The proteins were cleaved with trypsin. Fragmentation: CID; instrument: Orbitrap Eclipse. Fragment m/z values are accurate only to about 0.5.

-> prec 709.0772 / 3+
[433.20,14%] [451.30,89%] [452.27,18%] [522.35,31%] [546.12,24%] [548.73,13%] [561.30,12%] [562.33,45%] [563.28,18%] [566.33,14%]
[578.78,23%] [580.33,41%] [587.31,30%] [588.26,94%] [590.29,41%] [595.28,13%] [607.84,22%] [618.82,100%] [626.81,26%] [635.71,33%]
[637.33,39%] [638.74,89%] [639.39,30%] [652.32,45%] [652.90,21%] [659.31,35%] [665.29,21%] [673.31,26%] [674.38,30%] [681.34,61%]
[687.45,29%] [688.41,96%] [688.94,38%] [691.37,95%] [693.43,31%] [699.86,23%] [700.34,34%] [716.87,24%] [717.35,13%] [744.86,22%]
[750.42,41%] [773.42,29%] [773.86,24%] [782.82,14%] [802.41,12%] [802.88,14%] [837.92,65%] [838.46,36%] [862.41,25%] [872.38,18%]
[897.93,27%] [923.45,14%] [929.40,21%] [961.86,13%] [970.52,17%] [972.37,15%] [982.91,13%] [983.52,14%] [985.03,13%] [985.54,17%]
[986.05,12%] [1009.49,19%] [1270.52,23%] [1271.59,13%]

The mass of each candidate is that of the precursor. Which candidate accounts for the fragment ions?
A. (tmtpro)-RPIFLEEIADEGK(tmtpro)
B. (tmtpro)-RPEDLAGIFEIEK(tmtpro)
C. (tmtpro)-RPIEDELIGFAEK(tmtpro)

B fits best. b and y ions matched in the spectrum: 7 for A, 11 for B and 7 for C.

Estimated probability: 0.99
Annotated peaks: {"y1-H2O or a1": 433.20, "y1": 451.30, "y1 13C": 452.27, "b7++": 522.35, "b8++": 578.78, "y2": 580.33, "b9++": 652.32, "a3": 659.31, "b3": 687.45, "y3": 693.43, "b10++": 716.87, "b11++": 773.42, "b4": 802.41, "b12++": 837.92}